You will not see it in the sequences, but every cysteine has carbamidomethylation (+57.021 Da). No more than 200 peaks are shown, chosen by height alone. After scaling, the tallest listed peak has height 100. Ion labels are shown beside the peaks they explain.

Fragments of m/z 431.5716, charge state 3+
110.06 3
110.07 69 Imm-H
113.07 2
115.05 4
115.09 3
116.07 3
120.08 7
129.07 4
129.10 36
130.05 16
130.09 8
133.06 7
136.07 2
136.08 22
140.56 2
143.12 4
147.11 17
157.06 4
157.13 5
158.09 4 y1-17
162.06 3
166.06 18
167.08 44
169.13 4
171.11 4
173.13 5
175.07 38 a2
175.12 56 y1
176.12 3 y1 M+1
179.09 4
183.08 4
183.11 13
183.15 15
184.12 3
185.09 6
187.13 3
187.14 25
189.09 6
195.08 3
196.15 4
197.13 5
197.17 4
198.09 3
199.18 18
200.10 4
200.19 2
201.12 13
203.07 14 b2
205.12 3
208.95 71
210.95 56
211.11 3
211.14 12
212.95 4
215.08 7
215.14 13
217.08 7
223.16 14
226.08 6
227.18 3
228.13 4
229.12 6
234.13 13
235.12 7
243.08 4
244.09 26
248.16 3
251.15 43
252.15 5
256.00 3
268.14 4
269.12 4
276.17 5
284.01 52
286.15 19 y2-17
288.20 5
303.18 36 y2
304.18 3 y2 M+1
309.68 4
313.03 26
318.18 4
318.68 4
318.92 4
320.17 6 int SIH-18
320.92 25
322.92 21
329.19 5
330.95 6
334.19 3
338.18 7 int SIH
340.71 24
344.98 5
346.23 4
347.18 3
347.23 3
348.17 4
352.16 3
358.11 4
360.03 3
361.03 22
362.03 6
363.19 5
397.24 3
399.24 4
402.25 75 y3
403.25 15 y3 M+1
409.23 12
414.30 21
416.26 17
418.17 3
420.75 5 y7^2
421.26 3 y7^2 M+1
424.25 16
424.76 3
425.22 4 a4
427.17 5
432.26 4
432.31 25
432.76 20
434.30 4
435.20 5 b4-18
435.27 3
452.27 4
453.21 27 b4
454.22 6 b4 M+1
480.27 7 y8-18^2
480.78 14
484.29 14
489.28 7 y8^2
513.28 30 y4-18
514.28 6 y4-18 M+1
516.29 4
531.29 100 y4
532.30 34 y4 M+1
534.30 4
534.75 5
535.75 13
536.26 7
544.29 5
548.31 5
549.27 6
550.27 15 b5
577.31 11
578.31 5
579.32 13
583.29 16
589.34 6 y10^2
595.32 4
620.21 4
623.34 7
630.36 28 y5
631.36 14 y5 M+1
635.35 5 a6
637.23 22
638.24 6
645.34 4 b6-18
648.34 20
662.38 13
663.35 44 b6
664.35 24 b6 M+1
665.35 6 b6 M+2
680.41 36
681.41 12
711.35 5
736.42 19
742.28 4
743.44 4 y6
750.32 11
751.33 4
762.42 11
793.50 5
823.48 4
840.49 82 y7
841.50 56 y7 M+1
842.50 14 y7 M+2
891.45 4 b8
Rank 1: N[Deamidated]SIHPLVEVQR
Estimated probability: 0.99
Molecular formula: C56H93N17O18 | Calculated mass: 1291.6884 Da | Mass error: +3.5 ppm | Intensity explained: 39% | Bonds covered: 10 of 10 | From protein: Diphthine methyltransferase (DPH7, Q9BTV6) | Order not fixed by the main ion series: none

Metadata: In terms of species, the sample is from Homo sapiens. The experiment used HCD for fragmentation.